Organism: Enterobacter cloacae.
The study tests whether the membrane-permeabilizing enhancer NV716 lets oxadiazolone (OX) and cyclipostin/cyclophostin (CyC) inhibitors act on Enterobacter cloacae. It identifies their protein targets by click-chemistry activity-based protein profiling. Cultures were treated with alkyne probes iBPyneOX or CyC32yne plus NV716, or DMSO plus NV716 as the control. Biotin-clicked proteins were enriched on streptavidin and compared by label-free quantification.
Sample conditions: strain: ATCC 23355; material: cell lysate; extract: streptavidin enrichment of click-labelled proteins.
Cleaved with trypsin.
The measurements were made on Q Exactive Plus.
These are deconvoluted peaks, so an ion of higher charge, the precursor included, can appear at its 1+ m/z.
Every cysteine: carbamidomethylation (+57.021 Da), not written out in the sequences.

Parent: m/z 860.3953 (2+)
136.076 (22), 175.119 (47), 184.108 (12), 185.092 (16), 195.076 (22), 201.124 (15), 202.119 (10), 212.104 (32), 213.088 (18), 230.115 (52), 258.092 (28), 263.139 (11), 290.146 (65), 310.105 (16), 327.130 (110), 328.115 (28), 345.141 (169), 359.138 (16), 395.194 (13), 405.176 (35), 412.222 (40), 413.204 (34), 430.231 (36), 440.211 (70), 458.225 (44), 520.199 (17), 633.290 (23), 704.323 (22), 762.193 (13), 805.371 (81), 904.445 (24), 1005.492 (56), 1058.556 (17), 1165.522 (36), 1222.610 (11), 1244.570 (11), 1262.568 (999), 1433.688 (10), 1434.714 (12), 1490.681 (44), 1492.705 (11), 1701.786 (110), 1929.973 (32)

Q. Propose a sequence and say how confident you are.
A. QTDIPCTVTALDDDR [confident]

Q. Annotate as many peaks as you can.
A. y1 at 175.12, internal TV at 201.12, a2 at 202.12, b2-H2O at 212.10, b2-NH3 at 213.09, b2 at 230.12, internal PC at 258.09, y2 at 290.15, b3-H2O at 327.13, b3-NH3 at 328.12, b3 at 345.14, internal PCT at 359.14, y3 at 405.18, a4 at 430.23, b4-H2O at 440.21, b4 at 458.23, y4 at 520.20, y5 at 633.29, y6 at 704.32, y7 at 805.37, y8 at 904.45, y9 at 1005.49, y10 at 1165.52, y11-H2O at 1244.57, y11 at 1262.57, y13 at 1490.68